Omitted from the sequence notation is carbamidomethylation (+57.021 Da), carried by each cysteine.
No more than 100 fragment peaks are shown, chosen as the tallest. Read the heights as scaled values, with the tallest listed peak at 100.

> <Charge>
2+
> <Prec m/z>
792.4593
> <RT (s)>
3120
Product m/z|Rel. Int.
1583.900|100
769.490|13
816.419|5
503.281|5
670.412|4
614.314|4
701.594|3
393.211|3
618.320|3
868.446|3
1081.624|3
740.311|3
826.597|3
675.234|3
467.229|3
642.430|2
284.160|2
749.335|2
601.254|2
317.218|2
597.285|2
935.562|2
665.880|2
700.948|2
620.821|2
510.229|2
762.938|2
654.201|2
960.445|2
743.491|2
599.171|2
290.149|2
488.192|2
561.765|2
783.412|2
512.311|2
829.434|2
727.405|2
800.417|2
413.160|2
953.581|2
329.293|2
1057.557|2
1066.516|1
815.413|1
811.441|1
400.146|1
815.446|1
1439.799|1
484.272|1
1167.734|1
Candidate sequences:
1) RVTTVLVPSQLQDK 90%
Molecular formula: C69H122N20O22
Error: -0.1 ppm
Share of listed intensity explained: 61%
Cleavages seen: 4 of 13
Identified fragments: y4 at 503.281 | y5-17 at 614.314 | b6 at 670.412 | b7 at 769.490 | y7 at 815.413 | b9-18 at 935.562 | b9 at 953.581 | b10 at 1081.624 | precursor at 1583.900

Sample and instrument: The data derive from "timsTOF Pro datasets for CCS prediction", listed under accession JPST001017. The sample is from Escherichia coli. Cleaved with trypsin. Acquired on timsTOF Pro.